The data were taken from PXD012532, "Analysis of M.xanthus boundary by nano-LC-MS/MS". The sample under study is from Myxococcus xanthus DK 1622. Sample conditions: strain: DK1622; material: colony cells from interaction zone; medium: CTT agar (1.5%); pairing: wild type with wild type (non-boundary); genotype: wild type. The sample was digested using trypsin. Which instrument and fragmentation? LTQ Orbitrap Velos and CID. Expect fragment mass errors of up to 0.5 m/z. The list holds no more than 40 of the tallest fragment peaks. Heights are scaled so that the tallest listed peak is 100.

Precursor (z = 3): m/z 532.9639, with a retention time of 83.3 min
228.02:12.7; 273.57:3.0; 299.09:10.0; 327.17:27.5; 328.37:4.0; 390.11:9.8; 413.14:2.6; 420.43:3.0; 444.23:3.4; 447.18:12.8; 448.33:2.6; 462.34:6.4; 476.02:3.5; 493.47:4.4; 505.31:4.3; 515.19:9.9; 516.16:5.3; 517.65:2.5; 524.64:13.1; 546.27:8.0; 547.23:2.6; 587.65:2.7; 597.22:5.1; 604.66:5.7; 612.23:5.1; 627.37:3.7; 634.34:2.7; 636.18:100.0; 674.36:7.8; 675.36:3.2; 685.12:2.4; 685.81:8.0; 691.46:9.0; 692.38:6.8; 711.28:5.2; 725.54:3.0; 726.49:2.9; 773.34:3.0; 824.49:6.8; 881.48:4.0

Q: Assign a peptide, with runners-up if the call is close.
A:
  GGLVPGMVLVQVGDQK: confident, 99%

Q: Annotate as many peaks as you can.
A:
* 636.18 = y12^2
* 327.17 = b4
* 447.18 = y4
* 228.02 = b3
* 299.09 = a4
* 390.11 = y3
* 546.27 = y5
* 674.36 = y6
* 824.49 = b9
* 462.34 = b10^2
* 711.28 = b8
* 612.23 = b7
* 493.47 = y9^2
* 675.36 = y6 iso1
* 773.34 = y7
* 448.33 = y4 iso1
* 547.23 = y5 iso1

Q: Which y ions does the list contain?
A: y3, y4, y5, y6, y7, y9 and y12.

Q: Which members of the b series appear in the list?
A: b3, b4, b7, b8, b9 and b10.